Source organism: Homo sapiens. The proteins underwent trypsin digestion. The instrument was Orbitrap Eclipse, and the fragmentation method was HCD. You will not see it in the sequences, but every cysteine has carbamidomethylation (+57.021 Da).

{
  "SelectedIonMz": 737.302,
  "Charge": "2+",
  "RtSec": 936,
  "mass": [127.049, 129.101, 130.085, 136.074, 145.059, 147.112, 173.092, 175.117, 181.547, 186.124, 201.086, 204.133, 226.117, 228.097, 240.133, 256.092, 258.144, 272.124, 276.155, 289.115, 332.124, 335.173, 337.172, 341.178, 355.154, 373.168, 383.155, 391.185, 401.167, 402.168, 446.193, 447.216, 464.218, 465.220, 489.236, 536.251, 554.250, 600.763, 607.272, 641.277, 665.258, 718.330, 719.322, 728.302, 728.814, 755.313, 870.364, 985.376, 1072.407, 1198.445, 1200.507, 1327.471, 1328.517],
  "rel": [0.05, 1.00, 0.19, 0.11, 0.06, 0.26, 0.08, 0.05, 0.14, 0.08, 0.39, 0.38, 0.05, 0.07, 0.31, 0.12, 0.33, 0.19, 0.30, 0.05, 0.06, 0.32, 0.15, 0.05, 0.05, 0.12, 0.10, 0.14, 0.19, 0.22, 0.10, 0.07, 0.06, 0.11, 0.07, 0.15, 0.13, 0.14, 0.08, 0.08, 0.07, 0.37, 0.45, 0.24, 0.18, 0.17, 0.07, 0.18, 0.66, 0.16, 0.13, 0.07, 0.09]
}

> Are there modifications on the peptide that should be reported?
Modifications to report: none.

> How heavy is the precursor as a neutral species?
Neutral mass = 2 × (m/z − 1.00728) = 1472.589 Da.

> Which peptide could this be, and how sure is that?
GSEKSDDNSYDEK - 0.99

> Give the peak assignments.
147.112 y1, 276.155 y2, 391.185 y3, 554.250 y4, 641.277 y5, 755.313 y6, 870.364 y7, 985.376 y8, 1072.407 y9, 1200.507 y10, 600.763 y10++, 145.059 b2, 489.236 b5, 1198.445 b11, 1327.471 b12, 129.101 y1-H2O, 130.085 y1-NH3, 258.144 y2-H2O, 373.168 y3-H2O, 127.049 b2-H2O, 256.092 b3-H2O, 728.302 precursor-H2O++, 136.074 immonium Y